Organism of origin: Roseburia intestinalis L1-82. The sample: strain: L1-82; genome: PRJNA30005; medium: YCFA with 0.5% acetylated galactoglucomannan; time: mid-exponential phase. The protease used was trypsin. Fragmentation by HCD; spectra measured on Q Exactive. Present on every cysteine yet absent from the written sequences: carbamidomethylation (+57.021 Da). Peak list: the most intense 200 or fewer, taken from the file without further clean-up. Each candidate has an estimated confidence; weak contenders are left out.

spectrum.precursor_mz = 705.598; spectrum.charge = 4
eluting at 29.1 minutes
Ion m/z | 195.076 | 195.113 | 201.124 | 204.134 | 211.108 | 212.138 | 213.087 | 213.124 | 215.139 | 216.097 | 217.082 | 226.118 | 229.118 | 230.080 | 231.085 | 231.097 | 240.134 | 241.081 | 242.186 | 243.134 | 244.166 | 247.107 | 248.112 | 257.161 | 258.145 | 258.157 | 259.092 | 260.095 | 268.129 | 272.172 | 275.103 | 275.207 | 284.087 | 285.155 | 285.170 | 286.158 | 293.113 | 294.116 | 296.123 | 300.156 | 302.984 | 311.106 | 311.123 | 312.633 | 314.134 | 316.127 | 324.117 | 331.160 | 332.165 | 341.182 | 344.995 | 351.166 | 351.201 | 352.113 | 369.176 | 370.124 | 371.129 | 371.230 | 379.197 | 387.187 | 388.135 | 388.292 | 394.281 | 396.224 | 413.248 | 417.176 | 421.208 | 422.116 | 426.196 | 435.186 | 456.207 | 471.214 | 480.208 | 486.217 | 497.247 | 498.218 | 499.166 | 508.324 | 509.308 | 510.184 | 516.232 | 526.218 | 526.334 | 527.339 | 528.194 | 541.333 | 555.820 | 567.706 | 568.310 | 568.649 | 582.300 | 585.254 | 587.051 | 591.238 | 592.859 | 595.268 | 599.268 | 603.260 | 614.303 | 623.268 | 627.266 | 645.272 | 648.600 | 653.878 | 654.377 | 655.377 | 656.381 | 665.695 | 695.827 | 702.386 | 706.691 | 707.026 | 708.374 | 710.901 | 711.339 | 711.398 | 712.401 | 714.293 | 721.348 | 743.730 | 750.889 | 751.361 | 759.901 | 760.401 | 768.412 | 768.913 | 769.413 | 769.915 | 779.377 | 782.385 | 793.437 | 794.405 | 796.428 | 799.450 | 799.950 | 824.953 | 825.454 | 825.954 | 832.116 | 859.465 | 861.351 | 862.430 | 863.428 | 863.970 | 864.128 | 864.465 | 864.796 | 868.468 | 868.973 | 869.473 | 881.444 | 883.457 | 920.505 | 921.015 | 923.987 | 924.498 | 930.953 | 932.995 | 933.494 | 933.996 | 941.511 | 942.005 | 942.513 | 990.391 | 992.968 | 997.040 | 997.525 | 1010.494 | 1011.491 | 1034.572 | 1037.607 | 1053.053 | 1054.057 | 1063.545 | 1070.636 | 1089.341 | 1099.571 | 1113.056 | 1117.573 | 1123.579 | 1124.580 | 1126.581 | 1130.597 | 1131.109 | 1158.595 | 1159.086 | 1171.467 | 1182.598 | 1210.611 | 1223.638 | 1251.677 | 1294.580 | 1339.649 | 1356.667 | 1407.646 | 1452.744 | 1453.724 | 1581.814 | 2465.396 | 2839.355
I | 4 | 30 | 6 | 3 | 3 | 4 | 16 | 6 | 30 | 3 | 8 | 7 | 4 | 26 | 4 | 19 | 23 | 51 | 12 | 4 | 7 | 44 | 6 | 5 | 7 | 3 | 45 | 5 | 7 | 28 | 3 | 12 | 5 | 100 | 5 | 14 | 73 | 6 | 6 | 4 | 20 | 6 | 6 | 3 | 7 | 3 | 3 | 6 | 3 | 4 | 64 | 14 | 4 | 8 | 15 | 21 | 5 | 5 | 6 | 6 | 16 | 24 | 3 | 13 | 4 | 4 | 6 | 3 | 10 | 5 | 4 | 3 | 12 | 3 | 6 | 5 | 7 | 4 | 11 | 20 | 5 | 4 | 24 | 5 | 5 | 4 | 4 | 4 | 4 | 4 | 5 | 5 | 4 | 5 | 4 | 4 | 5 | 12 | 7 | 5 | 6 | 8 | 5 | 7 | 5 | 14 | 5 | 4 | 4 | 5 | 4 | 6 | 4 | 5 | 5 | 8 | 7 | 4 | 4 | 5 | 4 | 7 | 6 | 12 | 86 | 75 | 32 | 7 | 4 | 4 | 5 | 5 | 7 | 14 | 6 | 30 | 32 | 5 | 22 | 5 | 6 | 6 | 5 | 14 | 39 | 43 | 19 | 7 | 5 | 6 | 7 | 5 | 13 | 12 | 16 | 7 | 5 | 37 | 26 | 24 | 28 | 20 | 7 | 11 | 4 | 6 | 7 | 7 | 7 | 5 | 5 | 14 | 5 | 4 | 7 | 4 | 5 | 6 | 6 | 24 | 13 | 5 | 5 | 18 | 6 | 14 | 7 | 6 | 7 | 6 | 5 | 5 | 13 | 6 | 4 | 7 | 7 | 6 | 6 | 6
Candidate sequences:
  NGIKIEGLERPVNDISEKEEEEEY	high, 90%
Theoretical neutral mass: 2818.3509 Da
Intensity explained: 38%
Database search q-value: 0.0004
Protein match: Fe-S iron-sulfur cluster assembly protein, NifU family (nifU, C7GAZ6)
Residues: 122-145
Order not shown by the fragments: N1-I3, G7-R10, P11-V12, E23-Y24
Marked peaks: 285.155 is b3; 768.412 is b14^2; 768.913 is b14^2 iso1; 293.113 is y2-H2O; 932.995 is b17^2; 825.454 is b15^2 iso1; 769.413 is b14^2 iso2; 824.953 is b15^2; 933.494 is b17^2 iso1; 933.996 is b17^2 iso2; 526.334 is b5; 370.124 is internal-EEE-H2O; 388.135 is internal-EEE; 923.987 is b17-H2O^2; 369.176 is internal-EKE-H2O; 1053.053 is b19-NH3^2; 286.158 is b3 iso1; 655.377 is b6; 396.224 is b4-NH3; 509.308 is b5-NH3; 426.196 is internal-PVND; 711.398 is b13^2 iso1; 1171.467 is y9; 868.468 is b16^2; 268.129 is b3-NH3; 653.878 is b12^2; 769.915 is b14^2 iso3; 1117.573 is b20-NH3^2; 311.123 is y2; 759.901 is b14-NH3^2; 294.116 is y2-H2O iso1; 869.473 is b16^2 iso2; 387.187 is internal-EKE; 997.040 is b18^2; 654.377 is b12^2 iso1; 868.973 is b16^2 iso1; 825.954 is b15^2 iso2; 702.386 is b13-NH3^2; 371.230 is internal-KIE; 859.465 is b16-H2O^2; 257.161 is a3; 656.381 is b6 iso1; 710.901 is b13^2; 516.232 is internal-EKEE; 371.129 is internal-EEE-H2O iso1; 527.339 is b5 iso1; 300.156 is internal-IEG; 508.324 is b5-H2O; 413.248 is b4; 555.820 is b10^2